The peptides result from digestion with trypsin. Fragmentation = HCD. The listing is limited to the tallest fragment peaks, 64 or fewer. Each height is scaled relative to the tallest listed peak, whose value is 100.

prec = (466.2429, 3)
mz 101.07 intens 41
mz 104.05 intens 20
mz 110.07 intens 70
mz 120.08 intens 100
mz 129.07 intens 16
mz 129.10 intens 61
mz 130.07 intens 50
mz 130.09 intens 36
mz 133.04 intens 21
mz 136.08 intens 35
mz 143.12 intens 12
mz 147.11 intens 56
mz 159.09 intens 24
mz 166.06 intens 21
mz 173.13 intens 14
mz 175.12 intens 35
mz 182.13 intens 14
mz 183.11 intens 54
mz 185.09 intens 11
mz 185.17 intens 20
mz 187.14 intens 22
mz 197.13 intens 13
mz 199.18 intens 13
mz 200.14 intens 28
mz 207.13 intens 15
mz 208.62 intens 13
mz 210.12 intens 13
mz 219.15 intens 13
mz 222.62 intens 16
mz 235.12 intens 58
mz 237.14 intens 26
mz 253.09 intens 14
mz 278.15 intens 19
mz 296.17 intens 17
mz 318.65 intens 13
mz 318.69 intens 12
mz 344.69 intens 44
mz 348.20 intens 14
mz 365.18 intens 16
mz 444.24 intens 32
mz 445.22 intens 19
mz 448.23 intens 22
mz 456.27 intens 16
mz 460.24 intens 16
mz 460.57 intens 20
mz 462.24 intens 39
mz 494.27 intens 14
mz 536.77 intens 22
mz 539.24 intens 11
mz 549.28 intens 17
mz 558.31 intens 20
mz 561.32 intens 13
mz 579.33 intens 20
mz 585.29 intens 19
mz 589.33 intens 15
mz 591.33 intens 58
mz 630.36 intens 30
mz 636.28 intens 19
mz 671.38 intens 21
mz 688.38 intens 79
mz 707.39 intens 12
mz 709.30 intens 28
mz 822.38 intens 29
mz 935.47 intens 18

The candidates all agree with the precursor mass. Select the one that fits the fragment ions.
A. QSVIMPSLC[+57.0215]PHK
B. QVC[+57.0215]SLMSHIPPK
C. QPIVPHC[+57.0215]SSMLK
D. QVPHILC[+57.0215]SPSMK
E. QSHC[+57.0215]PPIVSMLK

The answer is QVPHILC[+57.0215]SPSMK, option D. In terms of matched b and y ions, the counts are 1 for A, 2 for B, 1 for C, 10 for D and 1 for E.

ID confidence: 99%
Annotated peaks: 110.07 imm H; 129.10 y1-H2O; 147.11 y1; 101.07 a1; 462.24 b4; 130.09 y1-NH3; 444.24 b4-H2O; 822.38 y7; 200.14 a2; 709.30 y6; 536.77 y9^2; 133.04 imm C(cam); 671.38 b6-NH3; 104.05 imm M; 558.31 b5-NH3; 460.57 prec-NH3^3; 445.22 b4-NH3; 585.29 y10^2; 278.15 y2; 935.47 b8; 549.28 y5; 365.18 y3; 460.24 prec-H2O^3; 222.62 b4-H2O^2; 348.20 internal PHI; 210.12 b2-H2O